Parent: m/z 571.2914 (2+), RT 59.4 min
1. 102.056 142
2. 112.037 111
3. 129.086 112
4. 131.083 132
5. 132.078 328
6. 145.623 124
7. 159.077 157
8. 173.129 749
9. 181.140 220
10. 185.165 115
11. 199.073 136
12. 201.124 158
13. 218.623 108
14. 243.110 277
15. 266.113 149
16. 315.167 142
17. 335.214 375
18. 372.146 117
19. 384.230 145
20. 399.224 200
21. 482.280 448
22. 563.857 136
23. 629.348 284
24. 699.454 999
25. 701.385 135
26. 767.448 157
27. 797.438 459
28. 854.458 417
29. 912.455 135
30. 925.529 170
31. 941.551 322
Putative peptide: ASEGPAFFPGR[+6.0201]
Match confidence: 99%
Other possibilities: nothing close
Modified residues: a heavy SILAC label on R11
Error: +2.0 ppm
Matched intensity: 37%
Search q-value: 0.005
Taxon: Homo sapiens
Order not shown by the fragments: A1-S2, P5-A6, P9-G10
Peaks accounted for:
1. 102.056 142 "E immonium"
2. 112.037 111 "unassigned"
3. 129.086 112 "unassigned"
4. 131.083 132 "a2"
5. 132.078 328 "unassigned"
6. 145.623 124 "unassigned"
7. 159.077 157 "b2"
8. 173.129 749 "unassigned"
9. 181.140 220 "y1"
10. 185.165 115 "unassigned"
11. 199.073 136 "unassigned"
12. 201.124 158 "unassigned"
13. 218.623 108 "unassigned"
14. 243.110 277 "unassigned"
15. 266.113 149 "unassigned"
16. 315.167 142 "unassigned"
17. 335.214 375 "y3"
18. 372.146 117 "unassigned"
19. 384.230 145 "unassigned"
20. 399.224 200 "y7²⁺"
21. 482.280 448 "y4"
22. 563.857 136 "unassigned"
23. 629.348 284 "y5"
24. 699.454 999 "unassigned"
25. 701.385 135 "unassigned"
26. 767.448 157 "unassigned"
27. 797.438 459 "y7"
28. 854.458 417 "y8"
29. 912.455 135 "unassigned"
30. 925.529 170 "unassigned"
31. 941.551 322 "unassigned"

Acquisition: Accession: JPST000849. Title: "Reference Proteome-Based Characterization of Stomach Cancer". The sample comes from Homo sapiens. Sample details: strain: MKN-74; material: cells; health: stomach cancer; fraction: fraction 7. For digestion, trypsin was used. Instrument: Q Exactive, HCD.